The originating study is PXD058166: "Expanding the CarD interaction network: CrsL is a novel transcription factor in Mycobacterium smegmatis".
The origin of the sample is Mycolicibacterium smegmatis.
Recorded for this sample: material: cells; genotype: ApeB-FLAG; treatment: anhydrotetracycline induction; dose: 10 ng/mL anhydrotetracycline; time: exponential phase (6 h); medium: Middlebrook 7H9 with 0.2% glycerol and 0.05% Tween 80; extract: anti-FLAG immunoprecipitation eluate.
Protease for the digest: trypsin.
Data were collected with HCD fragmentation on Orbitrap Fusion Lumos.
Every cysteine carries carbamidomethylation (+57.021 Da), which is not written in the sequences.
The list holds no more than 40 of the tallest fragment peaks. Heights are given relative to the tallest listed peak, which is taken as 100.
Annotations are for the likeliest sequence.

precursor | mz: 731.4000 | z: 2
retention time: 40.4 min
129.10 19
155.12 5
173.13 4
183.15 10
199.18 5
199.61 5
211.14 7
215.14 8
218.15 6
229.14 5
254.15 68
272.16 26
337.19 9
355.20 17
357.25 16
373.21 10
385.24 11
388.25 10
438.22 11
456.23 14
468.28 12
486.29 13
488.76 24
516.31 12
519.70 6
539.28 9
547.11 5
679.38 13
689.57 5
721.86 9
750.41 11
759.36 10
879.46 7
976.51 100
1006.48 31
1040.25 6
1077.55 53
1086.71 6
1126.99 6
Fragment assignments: 218.15 y2, 388.25 y4, 516.31 y6, 679.38 y7, 750.41 y8, 879.46 y9, 976.51 y10, 488.76 y10^2+, 1077.55 y11, 539.28 y11^2+, 272.16 b3, 385.24 b4, 486.29 b5, 129.10 y1-H2O, 254.15 b3-H2O, 468.28 b5-H2O, 357.25 a4, 215.14 internal-IT
Candidates, best first:
- ASLITPEAYGAAVAK [secure]
PTMs: none
Molecular formula: C66H108N16O21
Calculated mass: 1460.7875 Da
Error: -1.4 ppm
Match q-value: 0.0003
Order not fixed by the main ion series: A1-L3, G10-A11, A12-V13, A14-K15